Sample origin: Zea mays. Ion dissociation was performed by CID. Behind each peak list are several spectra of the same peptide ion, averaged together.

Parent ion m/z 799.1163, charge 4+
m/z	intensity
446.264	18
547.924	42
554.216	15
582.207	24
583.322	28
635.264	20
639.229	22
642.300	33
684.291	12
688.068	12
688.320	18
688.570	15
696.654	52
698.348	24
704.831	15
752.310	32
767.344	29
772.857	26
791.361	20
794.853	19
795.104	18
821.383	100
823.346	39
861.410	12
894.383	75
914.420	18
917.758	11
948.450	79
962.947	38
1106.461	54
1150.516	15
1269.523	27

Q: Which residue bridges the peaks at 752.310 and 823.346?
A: Delta = 71.036; match: alanine (A) (residue mass 71.037).

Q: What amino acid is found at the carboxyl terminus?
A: Arginine, i.e. R.

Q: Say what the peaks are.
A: 446.26: y4 | 547.92: y15+++ | 554.22: a5 | 582.21: b5 | 583.32: y5 | 635.26: b12++ | 639.23: b6 | 642.30: y17+++ | 696.65: y18+++ | 698.35: y6 | 752.31: b7 | 767.34: y20+++ | 772.86: y14++ | 794.85: prec-NH3++++ | 795.10: prec-NH3++++ isotope | 821.38: y15++ | 823.35: b8 | 861.41: y7 | 894.38: b9 | 914.42: y16++ | 962.95: y17++ | 1106.46: b11 | 1150.52: y20++ | 1269.52: b12

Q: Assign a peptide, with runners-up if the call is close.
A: DEAEHGLAAPDYPWPHAGIMSSYDHASIR
Confidence in the match: secure, 99%
Competing matches: n/a

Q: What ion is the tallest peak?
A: The ion observed at m/z 821.383 is y15++. It represents the last 15 residues (PHAGIMSSYDHASIR), charge 2+.

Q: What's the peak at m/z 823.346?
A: That peak, m/z 823.346, is b8: the first 8 residues (DEAEHGLA), charge 1+.

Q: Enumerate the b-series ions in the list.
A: b5, b6, b7, b8, b9, b11 and b12.

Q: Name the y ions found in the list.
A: y4, y5, y6, y7, y14, y15, y16, y17, y18 and y20.